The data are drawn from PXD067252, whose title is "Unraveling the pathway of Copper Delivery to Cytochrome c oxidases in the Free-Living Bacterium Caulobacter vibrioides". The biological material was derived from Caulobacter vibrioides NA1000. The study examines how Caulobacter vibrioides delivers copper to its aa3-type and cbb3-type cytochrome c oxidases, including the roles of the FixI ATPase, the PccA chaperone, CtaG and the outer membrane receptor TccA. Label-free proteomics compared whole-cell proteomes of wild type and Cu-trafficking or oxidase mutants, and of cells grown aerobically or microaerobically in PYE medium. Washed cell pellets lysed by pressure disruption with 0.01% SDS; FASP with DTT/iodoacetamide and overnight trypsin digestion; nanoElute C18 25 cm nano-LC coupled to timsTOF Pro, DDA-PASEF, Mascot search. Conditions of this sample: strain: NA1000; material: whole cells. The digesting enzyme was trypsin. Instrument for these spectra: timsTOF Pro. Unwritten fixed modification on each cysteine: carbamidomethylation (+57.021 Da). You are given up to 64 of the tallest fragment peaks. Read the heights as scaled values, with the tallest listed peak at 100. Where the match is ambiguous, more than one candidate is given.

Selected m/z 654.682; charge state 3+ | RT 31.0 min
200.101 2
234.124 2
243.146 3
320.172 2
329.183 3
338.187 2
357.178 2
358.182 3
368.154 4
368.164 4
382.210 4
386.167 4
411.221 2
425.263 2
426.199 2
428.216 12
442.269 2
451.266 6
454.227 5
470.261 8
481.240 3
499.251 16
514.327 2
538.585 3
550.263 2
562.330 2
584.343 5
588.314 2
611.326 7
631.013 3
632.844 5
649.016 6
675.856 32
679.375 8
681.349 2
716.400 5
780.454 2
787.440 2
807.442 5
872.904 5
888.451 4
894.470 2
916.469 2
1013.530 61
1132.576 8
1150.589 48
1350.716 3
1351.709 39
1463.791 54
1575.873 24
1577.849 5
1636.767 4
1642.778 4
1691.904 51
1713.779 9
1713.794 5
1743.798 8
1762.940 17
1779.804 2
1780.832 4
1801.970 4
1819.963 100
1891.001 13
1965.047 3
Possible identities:
* AAGADLISIHPEAGPHLHR, 0.50
* AAGADIISIHPEAGPHLHR, 0.50
Mass alone cannot separate the I and L versions.
Measured neutral mass: 1961.024 Da
Annotation (best match):
200.10 → b3
357.18 → int. GADL
368.15 → b5-H2O
386.17 → b5
425.26 → y3
451.27 → int. ISIH
481.24 → b6-H2O
499.25 → b6
562.33 → y4
588.31 → b12++
649.02 → precursor-NH3+++
675.86 → y12++
681.35 → b8-H2O
716.40 → y6
787.44 → y7
894.47 → b18++
916.47 → y8
1013.53 → y9
1132.58 → y10-H2O
1150.59 → y10
1350.72 → y12
1463.79 → y13
1691.90 → y15
1762.94 → y16
1801.97 → y17-H2O
1819.96 → y17
1891.00 → y18